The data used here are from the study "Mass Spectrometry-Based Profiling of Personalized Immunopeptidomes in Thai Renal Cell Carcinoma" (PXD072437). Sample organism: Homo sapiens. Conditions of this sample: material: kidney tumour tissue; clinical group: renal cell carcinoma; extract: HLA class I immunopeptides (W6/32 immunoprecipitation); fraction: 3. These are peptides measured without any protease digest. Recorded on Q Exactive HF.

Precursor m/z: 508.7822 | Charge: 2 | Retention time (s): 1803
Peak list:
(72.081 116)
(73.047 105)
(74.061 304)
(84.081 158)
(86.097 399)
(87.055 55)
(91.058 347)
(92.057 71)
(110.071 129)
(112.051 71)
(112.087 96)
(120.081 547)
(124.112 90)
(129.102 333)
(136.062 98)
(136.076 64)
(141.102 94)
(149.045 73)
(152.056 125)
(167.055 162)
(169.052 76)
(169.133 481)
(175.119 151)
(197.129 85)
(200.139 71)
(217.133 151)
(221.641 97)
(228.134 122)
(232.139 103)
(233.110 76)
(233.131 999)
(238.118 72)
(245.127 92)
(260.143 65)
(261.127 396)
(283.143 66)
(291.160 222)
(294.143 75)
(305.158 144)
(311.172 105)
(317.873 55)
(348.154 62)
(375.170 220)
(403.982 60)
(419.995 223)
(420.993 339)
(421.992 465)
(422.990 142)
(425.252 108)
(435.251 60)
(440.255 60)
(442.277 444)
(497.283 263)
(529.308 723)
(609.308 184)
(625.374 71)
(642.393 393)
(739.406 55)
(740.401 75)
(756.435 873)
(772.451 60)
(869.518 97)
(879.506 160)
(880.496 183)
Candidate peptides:
- M[+15.9949]LNISPIGR (prob. 99%)
Elemental formula: C43H77N13O13S | Protein: Phosphomannomutase 1 (PMM1, Q92871) | Residues: 135-143
Peak labels: 86.097 imm(L/I), 87.055 imm(N), 112.087 imm(R-NH3), 175.119 y1+, 197.129 b2-CH4SO+, 200.139 internal-LN-CO, 221.641 y4++, 228.134 internal-LN, 232.139 y2+, 233.131 a2+, 261.127 b2+, 311.172 b3-CH4SO+, 375.170 b3+, 425.252 y4-NH3+, 442.277 y4+, 529.308 y5+, 642.393 y6+, 739.406 y7-NH3+, 756.435 y7+, 869.518 y8+